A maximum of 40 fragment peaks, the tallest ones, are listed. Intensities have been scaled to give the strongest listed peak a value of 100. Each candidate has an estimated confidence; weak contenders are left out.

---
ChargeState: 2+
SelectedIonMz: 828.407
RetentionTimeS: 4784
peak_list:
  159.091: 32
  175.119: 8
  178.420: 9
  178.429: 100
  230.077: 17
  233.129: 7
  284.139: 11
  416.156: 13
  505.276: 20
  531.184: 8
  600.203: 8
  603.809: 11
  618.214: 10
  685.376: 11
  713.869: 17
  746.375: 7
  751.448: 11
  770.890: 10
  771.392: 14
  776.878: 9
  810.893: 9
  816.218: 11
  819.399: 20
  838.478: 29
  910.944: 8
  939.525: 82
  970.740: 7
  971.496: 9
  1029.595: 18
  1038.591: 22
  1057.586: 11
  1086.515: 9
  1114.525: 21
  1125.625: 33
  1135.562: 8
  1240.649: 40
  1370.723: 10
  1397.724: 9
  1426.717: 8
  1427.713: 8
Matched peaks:
imm W	159.091
y1	175.119
b2	230.077
b3	416.156
b4	531.184
b5-H2O	600.203
b5	618.214
y12^2	713.869
y6	751.448
y13^2	770.890
y13^2 isotope	771.392
precursor-H2O^2	819.399
y7	838.478
y8	939.525
y9	1038.591
y10	1125.625
y11	1240.649
Proposed sequence: DNWDSVTSTFSKLR
Reliability: confident, 99%
Elemental formula: C72H110N20O25
Matched intensity: 53%
Bond coverage: 9 of 13
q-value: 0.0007
Protein: Apolipoprotein A-I (APOA1, P02647)
Location: 72-85
Species: Homo sapiens
Observed mass: 1654.799 Da

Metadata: The sample analysed here came from Homo sapiens. Sample details: material: synovial fluid, immunoprecipitated; clinical group: rheumatoid arthritis. Digestion enzyme: trypsin. Instrument and fragmentation method: Orbitrap Fusion Lumos, HCD.